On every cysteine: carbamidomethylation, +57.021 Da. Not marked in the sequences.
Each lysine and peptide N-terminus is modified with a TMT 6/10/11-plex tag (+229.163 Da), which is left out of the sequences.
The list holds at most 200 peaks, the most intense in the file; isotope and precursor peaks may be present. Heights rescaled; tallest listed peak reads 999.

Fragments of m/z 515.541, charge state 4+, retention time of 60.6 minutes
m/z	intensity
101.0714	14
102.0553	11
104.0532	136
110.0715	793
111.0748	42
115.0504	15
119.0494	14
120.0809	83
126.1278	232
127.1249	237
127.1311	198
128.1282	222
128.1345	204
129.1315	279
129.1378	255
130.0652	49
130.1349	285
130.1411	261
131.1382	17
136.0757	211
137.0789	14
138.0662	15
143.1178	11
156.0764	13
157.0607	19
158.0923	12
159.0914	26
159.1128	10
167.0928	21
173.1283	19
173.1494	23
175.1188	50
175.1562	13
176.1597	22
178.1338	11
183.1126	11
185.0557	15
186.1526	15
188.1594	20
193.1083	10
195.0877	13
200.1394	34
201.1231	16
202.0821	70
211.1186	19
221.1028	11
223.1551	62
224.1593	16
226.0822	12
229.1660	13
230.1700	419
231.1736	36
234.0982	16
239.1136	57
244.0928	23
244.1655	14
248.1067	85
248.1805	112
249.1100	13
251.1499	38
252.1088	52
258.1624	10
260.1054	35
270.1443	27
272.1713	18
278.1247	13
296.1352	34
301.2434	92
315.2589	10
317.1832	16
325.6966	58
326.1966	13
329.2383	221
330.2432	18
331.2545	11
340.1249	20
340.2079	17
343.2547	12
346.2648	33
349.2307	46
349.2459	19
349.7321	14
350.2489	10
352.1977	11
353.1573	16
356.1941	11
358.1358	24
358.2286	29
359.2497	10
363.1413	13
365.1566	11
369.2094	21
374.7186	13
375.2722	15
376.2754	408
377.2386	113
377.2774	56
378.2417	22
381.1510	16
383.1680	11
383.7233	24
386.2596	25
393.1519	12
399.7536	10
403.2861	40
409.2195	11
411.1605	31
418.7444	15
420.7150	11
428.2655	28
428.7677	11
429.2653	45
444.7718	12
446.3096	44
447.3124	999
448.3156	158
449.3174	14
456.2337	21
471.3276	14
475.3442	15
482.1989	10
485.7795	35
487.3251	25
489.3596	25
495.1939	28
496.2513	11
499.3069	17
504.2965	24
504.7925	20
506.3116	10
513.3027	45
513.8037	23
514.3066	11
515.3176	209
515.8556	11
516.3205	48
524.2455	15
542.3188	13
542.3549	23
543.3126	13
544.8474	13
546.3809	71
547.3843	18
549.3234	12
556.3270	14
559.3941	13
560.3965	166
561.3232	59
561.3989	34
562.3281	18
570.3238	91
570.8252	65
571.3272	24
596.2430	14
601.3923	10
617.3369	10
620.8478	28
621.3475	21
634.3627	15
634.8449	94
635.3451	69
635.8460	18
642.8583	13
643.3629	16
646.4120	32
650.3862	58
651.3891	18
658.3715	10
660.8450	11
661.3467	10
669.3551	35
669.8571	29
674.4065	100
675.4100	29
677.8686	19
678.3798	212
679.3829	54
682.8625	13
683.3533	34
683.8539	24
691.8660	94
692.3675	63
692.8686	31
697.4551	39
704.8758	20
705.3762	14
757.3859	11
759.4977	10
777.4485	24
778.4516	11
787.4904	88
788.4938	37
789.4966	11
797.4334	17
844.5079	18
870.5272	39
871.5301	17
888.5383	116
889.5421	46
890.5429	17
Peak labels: 102.06 is imm E, 104.05 is imm M, 110.07 is imm H, 111.07 is imm H isotope, 120.08 is imm F, 126.13 is tag reporter, 127.12 is tag reporter, 127.13 is tag reporter, 128.13 is tag reporter, 128.13 is tag reporter, 129.13 is tag reporter, 129.14 is tag reporter, 130.13 is tag reporter, 130.14 is tag reporter, 131.14 is tag reporter, 173.13 is internal SL-CO, 183.11 is internal SL-H2O, 201.12 is internal SL, 211.12 is internal TH-CO, 221.10 is internal TH-H2O, 226.08 is internal NE-H2O, 230.17 is tag ion, 231.17 is tag ion isotope, 239.11 is internal TH, 244.09 is internal NE, 252.11 is internal HN, 340.12 is internal NEN-H2O, 349.25 is a1, 350.25 is a1 isotope, 352.20 is internal LTH, 353.16 is internal THN, 358.14 is internal NEN, 359.25 is y1-NH3, 363.14 is internal HNE-H2O, 376.28 is y1, 377.24 is b1, 377.28 is y1 isotope, 378.24 is b1 isotope, 381.15 is internal HNE, 447.31 is y2, 448.32 is y2 isotope, 449.32 is y2 2nd isotope, 482.20 is internal THNE, 495.19 is internal HNEN, 504.30 is b7-H2O^2+, 513.30 is b7^2+, 513.80 is b7^2+ isotope, 514.31 is b7^2+ 2nd isotope, 543.31 is b3-H2O, 546.38 is y3, 547.38 is y3 isotope, 561.32 is b3, 562.33 is b3 isotope, 570.32 is b8^2+, 570.83 is b8^2+ isotope, 571.33 is b8^2+ 2nd isotope, 634.84 is b9^2+, 635.35 is b9^2+ isotope, 635.85 is b9^2+ 2nd isotope, 646.41 is a4, 674.41 is b4, 675.41 is b4 isotope, 682.86 is b10-H2O^2+, 683.35 is b10-NH3^2+, 683.85 is b10-NH3^2+ isotope, 691.87 is b10^2+, 692.37 is b10^2+ isotope, 692.87 is b10^2+ 2nd isotope, 757.39 is b11^2+, 759.50 is a5, 787.49 is b5, 788.49 is b5 isotope, 789.50 is b5 2nd isotope, 870.53 is b6-H2O, 871.53 is b6-H2O isotope, 888.54 is b6, 889.54 is b6 isotope, 890.54 is b6 2nd isotope
Rank 1: FPSLLTHNENMVAK
Chance of being right: 0.99
Not ruled out: n/a
PTMs: only the fixed ones | Chemical formula: C87[13C]8H153N21[15N]2O25S | Theoretical neutral mass: 2058.1338 Da | Matched intensity: 66% | Cleavages seen: 12 of 13 | Protein: Large ribosomal subunit protein uL1 (RPL10A, P62906) | Order not shown by the fragments: P2-S3
Another precursor seems to contribute: VWYVSNIDGTHIAK (4+), giving 515.32 is b2, 560.40 is y3, 678.38 is b3, 697.46 is y4, 777.45 is b4

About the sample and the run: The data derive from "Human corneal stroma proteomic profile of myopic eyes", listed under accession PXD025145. Source organism: Homo sapiens. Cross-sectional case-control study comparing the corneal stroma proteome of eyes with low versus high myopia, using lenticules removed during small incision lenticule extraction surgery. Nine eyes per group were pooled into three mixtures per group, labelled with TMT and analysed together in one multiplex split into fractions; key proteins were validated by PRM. Sample details: run type: fraction series; material: corneal stroma tissue (surgical lenticule); clinical group: myopia; tmt channels: low myopia (3 pools) and high myopia (3 pools); fraction: fraction 14. Enzyme used for proteolysis: trypsin. Fragment spectra were generated by HCD and measured on Q Exactive.